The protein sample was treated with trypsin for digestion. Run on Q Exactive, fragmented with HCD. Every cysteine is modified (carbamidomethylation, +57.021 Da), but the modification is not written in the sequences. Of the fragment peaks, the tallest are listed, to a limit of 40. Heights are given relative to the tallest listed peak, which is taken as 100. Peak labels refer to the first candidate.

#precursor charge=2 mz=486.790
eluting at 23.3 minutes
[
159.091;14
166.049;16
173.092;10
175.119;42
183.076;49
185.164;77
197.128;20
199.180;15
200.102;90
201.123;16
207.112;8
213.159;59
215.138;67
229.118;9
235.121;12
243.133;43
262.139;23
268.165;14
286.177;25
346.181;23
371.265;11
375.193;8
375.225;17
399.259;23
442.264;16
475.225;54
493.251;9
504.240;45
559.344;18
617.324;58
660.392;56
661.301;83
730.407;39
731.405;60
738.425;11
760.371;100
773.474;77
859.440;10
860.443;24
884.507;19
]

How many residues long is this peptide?
9 residues long.

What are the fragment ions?
200.102 is b2 | 773.474 is y7 | 660.392 is y6 | 183.076 is b2-NH3 | 286.177 is int. ITA | 262.139 is y2 | 399.259 is int. ITAL | 884.507 is y8-NH3 | 559.344 is y5 | 375.225 is y3 | 442.264 is y8-H2O++ | 268.165 is int. ITA-H2O

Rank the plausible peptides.
AQITALIDK
Match confidence: confident, 99%
Probable second peptide in the scan: LVVWGQDR (2+, m/z 486.77): 175.119 is y1 | 213.159 is b2 | 475.225 is y4 | 661.301 is y5 | 760.371 is y6 | 859.440 is y7